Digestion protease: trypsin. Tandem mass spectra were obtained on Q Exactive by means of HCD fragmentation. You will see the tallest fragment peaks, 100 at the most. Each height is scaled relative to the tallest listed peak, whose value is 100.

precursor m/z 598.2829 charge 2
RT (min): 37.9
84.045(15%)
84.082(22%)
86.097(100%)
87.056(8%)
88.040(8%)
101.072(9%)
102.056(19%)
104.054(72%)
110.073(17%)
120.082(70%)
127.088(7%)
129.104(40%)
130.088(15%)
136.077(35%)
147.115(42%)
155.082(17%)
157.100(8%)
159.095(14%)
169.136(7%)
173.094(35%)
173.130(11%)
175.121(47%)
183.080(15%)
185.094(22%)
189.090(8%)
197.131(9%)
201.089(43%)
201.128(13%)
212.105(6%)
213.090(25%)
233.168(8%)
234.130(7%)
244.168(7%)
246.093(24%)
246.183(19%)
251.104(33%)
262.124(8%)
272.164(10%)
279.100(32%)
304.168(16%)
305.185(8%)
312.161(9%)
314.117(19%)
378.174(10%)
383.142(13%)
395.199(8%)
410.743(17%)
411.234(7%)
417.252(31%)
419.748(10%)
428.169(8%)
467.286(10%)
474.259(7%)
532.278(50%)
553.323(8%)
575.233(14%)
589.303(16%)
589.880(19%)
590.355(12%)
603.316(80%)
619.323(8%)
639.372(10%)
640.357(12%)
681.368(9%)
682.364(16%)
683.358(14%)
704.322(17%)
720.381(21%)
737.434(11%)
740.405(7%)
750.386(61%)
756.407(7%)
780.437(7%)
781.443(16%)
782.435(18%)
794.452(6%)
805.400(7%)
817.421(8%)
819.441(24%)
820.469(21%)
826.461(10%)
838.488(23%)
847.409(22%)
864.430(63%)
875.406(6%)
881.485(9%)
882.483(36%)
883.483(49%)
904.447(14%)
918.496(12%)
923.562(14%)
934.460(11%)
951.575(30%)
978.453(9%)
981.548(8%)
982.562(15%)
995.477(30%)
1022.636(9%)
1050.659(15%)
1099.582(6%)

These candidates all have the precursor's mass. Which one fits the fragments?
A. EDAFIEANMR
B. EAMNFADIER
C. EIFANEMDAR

B - EAMNFADIER. Matched b and y ions per candidate: 1 for A, 8 for B and 2 for C.

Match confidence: 99%
Peak assignments:
m/z 84.045: imm(E-H2O)
m/z 86.097: imm(L/I)
m/z 87.056: imm(N)
m/z 88.040: imm(D)
m/z 102.056: a1
m/z 104.054: imm(M)
m/z 120.082: imm(F)
m/z 173.094: a2
m/z 175.121: y1
m/z 183.080: b2-H2O
m/z 201.089: b2
m/z 304.168: y2
m/z 314.117: b3-H2O
m/z 417.252: y3
m/z 428.169: b4-H2O
m/z 532.278: y4
m/z 575.233: b5-H2O
m/z 603.316: y5
m/z 750.386: y6
m/z 847.409: y7-NH3
m/z 864.430: y7
m/z 978.453: y8-NH3
m/z 995.477: y8